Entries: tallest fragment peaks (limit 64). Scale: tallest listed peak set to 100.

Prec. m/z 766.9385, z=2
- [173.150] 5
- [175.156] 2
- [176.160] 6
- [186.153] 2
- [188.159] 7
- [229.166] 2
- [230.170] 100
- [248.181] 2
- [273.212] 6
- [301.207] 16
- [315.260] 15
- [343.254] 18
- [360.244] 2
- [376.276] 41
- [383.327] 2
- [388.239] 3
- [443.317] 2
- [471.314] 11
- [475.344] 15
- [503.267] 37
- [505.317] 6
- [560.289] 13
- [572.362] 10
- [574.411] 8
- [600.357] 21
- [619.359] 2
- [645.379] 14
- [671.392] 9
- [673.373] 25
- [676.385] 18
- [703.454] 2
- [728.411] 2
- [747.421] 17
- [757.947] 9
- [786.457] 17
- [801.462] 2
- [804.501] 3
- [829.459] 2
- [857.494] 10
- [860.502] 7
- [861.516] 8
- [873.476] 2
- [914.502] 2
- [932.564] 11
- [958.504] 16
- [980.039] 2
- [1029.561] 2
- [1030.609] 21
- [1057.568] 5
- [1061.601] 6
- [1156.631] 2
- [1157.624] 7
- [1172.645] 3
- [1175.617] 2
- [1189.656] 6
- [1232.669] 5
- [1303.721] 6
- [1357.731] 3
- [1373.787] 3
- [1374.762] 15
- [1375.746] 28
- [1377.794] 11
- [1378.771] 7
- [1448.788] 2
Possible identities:
* [+229.1629]-ASDGLLAGNEK[+229.1629] (confident)
PTMs: a TMT 6/10/11-plex tag on the N-terminus and a TMT 6/10/11-plex tag on K11
Chemical formula: C60[13C]8H115N15[15N]2O22
Calculated mass: 1531.8612 Da
Intensity explained: 54%
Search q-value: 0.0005
Protein match: Keratin, type I cytoskeletal 19 (KRT19, P08727)
Residues: 71-81
Protein's organism: Homo sapiens
Measured neutral mass: 1531.862 Da
Cleavage: one end was not made by the enzyme
Stretches of unproven order: none
Fragment assignments:
m/z 230.17: intact tag
m/z 376.28: y1
m/z 503.27: b3
m/z 673.37: b5
m/z 1030.61: y8
m/z 676.39: y4
m/z 747.42: y5
m/z 786.46: b6
m/z 301.21: b1
m/z 645.38: a5
m/z 560.29: b4
m/z 857.49: b7
m/z 860.50: y6
m/z 505.32: y2
m/z 273.21: a1
m/z 1232.67: y10
m/z 388.24: b2
m/z 619.36: y3
m/z 360.24: a2

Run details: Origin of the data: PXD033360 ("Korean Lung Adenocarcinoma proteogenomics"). The sample under study is from Homo sapiens. Sample conditions: material: lung tissue; clinical group: never-smoker lung adenocarcinoma without EGFR or ALK alteration; extract: tryptic peptides, high-pH reversed-phase fraction, global proteome; fraction: 10. enzyme=trypsin. These are HCD spectra acquired on Q Exactive.